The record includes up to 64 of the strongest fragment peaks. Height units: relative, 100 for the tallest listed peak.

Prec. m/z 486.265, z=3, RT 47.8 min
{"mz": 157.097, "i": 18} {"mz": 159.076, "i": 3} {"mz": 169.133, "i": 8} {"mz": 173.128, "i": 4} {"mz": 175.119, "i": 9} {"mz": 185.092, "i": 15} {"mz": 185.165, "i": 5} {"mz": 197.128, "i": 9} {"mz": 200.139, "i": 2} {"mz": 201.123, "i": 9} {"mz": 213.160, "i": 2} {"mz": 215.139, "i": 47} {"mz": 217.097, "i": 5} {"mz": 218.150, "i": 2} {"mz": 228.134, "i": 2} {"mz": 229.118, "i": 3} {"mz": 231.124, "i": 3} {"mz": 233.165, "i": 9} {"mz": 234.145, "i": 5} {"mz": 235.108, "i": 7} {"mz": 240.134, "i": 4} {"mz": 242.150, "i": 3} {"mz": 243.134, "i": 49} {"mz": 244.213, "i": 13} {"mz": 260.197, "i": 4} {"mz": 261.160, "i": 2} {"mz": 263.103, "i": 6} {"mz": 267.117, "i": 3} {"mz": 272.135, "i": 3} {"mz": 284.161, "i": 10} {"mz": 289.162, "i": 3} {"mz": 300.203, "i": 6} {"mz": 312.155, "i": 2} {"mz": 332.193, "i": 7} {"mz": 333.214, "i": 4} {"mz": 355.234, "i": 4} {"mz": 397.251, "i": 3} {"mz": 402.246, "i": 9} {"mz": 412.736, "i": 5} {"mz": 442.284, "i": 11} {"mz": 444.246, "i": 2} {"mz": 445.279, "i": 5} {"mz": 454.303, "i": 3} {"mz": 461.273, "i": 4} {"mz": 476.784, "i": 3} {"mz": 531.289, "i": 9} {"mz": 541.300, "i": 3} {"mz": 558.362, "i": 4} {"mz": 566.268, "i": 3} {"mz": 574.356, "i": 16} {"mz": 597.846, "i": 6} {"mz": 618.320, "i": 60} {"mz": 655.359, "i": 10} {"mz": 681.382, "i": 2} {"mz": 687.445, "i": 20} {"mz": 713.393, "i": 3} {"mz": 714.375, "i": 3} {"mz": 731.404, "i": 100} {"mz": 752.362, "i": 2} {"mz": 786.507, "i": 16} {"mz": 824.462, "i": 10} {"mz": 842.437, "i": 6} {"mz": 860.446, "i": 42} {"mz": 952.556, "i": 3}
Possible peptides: {"FDIEKHELIGGAK": 0.90}
Chemical formula: C66H105N17O20; Calculated mass: 1455.7722 Da; Share of listed intensity explained: 13%; Protein: Dynamin-1-like protein, putative (EHI_013180, C4LX84); Position in protein: 343-355; Protein's organism: Entamoeba histolytica; Measured neutral mass: 1455.773 Da; Residues the ladder does not order: H6-E7, A12-K13
Peak labels:
- y2-18, 200.139
- y2-17, 201.123
- y2, 218.150
- a2, 235.108
- b2, 263.103
- y4, 332.193
- y8^2, 412.736
- y5, 445.279
- y9^2, 476.784
- y10^2, 541.300
- y6, 558.362
- y11^2, 597.846
- y12^2, 655.359
- y8, 824.462
- y9, 952.556
Looks chimeric with: SPVILQVSK, 2+, precursor 485.80. Ions: b2 185.092, y2 234.145, b3 284.161, y3 333.214, y4 461.273, y5 574.356, y6 687.445, y7 786.507

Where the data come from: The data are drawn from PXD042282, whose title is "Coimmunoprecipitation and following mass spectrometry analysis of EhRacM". Sample species: Entamoeba histolytica HM-1:IMSS. Sample conditions: strain: HM-1:IMSS; material: trophozoites; genotype: empty vector (pEhEx-HA mock); treatment: DSP crosslinking; medium: BIS medium; extract: anti-HA co-immunoprecipitation eluate. Peptides were produced with trypsin as the protease. The instrument was Orbitrap Fusion Lumos.